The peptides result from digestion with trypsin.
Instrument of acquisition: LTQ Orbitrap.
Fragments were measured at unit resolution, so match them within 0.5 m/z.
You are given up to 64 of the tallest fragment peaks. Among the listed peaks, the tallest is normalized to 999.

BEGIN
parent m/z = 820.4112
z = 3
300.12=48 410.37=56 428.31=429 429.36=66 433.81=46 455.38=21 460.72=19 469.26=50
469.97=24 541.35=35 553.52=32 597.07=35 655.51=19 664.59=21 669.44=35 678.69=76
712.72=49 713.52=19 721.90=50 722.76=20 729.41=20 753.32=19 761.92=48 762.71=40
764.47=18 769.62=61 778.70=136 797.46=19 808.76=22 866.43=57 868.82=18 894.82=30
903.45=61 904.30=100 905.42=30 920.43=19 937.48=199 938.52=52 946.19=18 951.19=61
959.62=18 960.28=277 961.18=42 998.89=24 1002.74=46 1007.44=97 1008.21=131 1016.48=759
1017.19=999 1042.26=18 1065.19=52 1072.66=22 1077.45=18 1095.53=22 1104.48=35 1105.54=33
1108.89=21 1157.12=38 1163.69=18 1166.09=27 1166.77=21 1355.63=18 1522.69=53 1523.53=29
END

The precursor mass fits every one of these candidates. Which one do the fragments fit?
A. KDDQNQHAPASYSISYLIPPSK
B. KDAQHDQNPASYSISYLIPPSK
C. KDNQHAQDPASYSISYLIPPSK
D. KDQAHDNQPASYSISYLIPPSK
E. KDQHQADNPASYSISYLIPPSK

Choice A, KDDQNQHAPASYSISYLIPPSK.

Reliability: 99%
Assignments: 428.31 -> y(4), 541.35 -> y(5), 904.30 -> y(8), 1522.69 -> y(14), 761.92 -> y(14)++, 1166.09 -> y(21)++, 866.43 -> b(7), 433.81 -> b(7)++, 937.48 -> b(8), 1355.63 -> b(12), 721.90 -> b(13)++, 778.70 -> b(14)++, 903.45 -> b(16)++, 960.28 -> b(17)++, 1016.48 -> b(18)++, 1065.19 -> b(19)++, 1007.44 -> b(18)-H2O++, 429.36 -> y(4) 13C, 905.42 -> y(8) 13C, 938.52 -> b(8) 13C, 1523.53 -> y(14) 13C